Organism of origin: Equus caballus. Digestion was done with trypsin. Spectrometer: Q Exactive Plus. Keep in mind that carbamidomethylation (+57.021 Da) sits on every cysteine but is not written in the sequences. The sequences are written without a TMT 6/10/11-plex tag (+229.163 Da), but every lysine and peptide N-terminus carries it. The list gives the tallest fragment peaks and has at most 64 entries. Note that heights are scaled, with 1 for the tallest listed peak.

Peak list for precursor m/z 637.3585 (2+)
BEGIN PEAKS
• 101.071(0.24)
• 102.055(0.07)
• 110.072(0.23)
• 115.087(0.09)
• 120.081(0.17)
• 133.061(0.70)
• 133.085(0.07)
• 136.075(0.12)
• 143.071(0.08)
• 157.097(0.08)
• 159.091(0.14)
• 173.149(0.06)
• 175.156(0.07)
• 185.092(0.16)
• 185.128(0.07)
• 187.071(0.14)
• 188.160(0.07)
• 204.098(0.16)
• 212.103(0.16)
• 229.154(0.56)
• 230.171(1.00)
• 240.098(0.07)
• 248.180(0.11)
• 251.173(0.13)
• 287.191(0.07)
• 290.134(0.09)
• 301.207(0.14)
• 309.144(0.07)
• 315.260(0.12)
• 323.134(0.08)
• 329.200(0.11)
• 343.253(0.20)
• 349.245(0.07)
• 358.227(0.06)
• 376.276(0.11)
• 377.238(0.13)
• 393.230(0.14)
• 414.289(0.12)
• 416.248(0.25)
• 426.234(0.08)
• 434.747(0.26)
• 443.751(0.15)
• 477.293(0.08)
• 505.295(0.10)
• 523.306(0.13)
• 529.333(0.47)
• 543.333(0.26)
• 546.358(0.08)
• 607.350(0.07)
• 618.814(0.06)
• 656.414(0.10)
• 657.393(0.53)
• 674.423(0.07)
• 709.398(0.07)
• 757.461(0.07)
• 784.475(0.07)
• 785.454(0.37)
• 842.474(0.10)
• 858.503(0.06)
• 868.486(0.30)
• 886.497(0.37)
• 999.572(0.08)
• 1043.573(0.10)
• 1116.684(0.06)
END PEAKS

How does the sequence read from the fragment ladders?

The precursor m/z of 637.3585 at charge 2+ translates to a neutral mass of 1272.702 Da.

b ladder, read from the N-terminal end, beginning with a proton (1.007):
b1 416.248: +415.241 = W with the terminal +229.16
b2 529.333: +113.085 = L/I
b3 657.393: +128.060 = Q
b4 785.454: +128.061 = Q
b5 886.497: +101.043 = T
b6 999.572: +113.075 = L/I
Mass difference, last b ion to MH+ minus H2O: 256.13 = a mass that would fit Q + Q

Combined: WLQQTL(256.13 Da). These steps give only the mass of each gap. Each L may be isoleucine.

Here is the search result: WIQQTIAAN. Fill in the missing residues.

256.13: AAN, 256.117 by calculation
Total: 1272.703 Da calculated, 1272.702 Da from the precursor.

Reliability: confident, 99%
Fragment annotation: 230.171 intact tag | 133.061 y1 | 657.393 b3 | 529.333 b2 | 785.454 b4 | 886.497 b5 | 868.486 b5-H2O | 416.248 b1 | 101.071 Imm-Q | 204.098 y2 | 187.071 y2-NH3 | 159.091 Imm-W | 999.572 b6 | 858.503 a5